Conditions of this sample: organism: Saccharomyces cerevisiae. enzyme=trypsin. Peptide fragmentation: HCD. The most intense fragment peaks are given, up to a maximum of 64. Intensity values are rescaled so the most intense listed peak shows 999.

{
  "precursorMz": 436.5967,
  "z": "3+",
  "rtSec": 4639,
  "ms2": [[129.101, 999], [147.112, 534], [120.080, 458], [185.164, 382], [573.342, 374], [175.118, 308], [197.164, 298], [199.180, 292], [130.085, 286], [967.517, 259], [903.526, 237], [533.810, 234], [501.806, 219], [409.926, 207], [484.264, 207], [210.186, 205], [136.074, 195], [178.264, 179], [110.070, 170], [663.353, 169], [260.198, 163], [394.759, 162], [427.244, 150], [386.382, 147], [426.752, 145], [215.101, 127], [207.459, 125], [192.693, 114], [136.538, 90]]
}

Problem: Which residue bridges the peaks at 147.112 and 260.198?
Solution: Observed 113.086, residue mass 113.084, matched to leucine or isoleucine (L/I).

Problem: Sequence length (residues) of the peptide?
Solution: The peptide has 11 residues.

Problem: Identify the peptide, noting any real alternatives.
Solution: KIVDGFM(ox)KLLK, very high

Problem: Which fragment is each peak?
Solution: 129.101 y1-H2O+, 147.112 y1+, 120.080 imm F, 130.085 y1-NH3+, 967.517 y8+, 903.526 y8-CH4SO+, 533.810 y9++, 484.264 y8++, 260.198 y2+, 426.752 y7++

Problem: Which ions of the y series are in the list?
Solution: y1, y2, y7, y8 and y9.

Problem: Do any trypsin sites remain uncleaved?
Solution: 2 skipped, after K1 and K8.

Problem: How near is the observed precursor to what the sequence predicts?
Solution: m/z calculated: 436.5967. Resulting error: 0.0 ppm.

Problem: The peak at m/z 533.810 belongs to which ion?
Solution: m/z 533.810 is assigned as y9++, that is, the last 9 residues (VDGFMKLLK), charge 2+.